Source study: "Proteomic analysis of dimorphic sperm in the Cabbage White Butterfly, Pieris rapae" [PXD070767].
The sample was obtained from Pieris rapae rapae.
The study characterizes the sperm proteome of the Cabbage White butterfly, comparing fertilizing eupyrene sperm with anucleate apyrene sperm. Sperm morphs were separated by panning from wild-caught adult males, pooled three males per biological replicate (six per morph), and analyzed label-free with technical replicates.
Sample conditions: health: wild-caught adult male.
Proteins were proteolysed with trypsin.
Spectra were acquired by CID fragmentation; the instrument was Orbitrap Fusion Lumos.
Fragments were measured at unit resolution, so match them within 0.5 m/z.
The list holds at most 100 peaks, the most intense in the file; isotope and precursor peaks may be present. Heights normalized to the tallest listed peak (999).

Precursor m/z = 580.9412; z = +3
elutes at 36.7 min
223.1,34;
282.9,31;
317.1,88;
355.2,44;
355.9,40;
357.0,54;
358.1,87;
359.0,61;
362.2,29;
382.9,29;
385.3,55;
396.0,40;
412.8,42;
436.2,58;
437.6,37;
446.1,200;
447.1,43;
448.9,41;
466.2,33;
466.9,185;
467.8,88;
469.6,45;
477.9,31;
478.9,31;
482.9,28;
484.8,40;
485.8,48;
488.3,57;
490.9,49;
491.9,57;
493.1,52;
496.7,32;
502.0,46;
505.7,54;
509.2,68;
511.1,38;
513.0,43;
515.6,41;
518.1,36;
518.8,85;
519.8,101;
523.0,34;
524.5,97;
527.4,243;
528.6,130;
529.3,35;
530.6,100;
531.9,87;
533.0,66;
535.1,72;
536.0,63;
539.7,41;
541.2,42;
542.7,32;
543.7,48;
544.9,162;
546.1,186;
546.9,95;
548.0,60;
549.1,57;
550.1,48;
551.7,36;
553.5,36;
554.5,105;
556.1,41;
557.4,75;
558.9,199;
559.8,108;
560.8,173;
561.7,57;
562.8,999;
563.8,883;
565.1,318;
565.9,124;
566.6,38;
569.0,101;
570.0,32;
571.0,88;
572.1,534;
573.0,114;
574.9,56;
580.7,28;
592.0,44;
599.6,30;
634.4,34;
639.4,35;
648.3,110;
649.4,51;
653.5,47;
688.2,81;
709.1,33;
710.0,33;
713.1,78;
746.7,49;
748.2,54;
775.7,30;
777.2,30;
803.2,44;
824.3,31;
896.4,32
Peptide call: (cam)-KHLGTDGGDDELEAAR (confidence 40%)
Precursor neutral mass: 1739.802 Da
Peak identities: 317.1 y3, 436.2 b3, 446.1 y4, 447.1 y4 iso1, 527.4 b10^2, 648.3 b12^2, 688.2 y6